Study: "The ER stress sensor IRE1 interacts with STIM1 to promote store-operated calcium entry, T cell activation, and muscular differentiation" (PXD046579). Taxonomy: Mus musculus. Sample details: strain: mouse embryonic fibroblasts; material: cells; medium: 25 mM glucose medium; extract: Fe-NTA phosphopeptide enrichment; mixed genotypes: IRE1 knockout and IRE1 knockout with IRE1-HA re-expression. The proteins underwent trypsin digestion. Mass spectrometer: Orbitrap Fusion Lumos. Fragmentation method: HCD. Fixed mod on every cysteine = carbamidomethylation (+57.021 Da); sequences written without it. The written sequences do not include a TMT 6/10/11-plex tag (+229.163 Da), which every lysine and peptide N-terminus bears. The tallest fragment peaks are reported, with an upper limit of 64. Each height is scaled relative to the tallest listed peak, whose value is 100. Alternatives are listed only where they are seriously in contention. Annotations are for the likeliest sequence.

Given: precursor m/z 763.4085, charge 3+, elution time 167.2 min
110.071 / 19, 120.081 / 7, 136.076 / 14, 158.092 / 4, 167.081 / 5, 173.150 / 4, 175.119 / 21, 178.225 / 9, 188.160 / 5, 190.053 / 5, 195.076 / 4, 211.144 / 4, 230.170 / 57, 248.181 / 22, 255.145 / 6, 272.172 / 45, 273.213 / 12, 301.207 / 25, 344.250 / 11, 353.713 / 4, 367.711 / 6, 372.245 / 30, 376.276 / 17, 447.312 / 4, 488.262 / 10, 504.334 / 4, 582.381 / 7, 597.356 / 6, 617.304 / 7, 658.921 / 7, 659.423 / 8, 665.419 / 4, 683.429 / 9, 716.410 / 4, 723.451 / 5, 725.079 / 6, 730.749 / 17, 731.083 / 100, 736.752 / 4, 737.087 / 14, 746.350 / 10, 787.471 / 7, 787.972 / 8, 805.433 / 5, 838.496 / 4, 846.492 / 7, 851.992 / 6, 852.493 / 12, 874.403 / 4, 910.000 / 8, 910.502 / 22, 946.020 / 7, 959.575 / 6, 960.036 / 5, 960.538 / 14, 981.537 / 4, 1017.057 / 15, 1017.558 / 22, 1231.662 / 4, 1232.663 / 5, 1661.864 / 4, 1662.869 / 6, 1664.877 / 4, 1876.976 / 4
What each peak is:
175.119	y1
272.172	y2
301.207	b1
372.245	b2
582.381	b4
683.429	b5
846.492	b6
959.575	b7
658.921	b8^2+
787.471	b10^2+
851.992	b11^2+
158.092	y1-NH3
255.145	y2-NH3
488.262	y4-H3PO4
617.304	y5-H3PO4
746.350	y6-H3PO4
874.403	y7-H3PO4
1231.662	y8-H3PO4
910.000	y13-H3PO4^2+
665.419	b5-H2O
960.036	b13-H3PO4^2+
273.213	a1
344.250	a2
730.749	precursor-H3PO4^3+
120.081	immonium F
136.076	immonium Y
230.170	cleaved tag
659.423	b8^2+ isotope
787.972	b10^2+ isotope
852.493	b11^2+ isotope
1232.663	y8-H3PO4 isotope
Possible sequences: {"AAPLTYIKQEEFS[Phospho]PR": "99%"}
Modifications: phosphorylation on S13 | Precursor mass error: +0.8 ppm | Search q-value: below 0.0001 | From protein: Nuclear receptor corepressor 1 (Ncor1, Q60974) | Location: 1110-1124 | Observed mass: 2287.204 Da